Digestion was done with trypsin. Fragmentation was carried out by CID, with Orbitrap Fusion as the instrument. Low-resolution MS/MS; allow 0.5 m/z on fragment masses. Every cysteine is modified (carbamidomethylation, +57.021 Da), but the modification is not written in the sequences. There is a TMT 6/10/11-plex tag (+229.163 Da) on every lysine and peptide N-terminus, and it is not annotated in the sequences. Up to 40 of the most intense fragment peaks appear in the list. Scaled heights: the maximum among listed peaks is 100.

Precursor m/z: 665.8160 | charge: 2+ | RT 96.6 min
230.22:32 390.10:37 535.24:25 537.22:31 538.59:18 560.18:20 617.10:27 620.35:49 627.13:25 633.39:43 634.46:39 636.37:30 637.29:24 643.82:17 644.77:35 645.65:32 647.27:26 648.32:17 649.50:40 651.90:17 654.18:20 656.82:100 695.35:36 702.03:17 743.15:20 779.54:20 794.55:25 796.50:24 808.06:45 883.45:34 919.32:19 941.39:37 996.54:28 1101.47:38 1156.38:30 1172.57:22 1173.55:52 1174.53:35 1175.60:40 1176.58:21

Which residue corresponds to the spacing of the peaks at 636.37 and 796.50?
The peaks are 160.13 apart, matching cysteine (C) with carbamidomethylation with residue mass 160.03.

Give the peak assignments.
390.10 b1
535.24 y4
537.22 b2
636.37 b3
656.82 parent-H2O(2+)
695.35 y5
794.55 y6
796.50 b4
883.45 b5
941.39 y7
996.54 b6
1156.38 b7

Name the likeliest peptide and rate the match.
CFVCSLCR (0.99)

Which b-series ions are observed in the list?
b1, b2, b3, b4, b5, b6 and b7.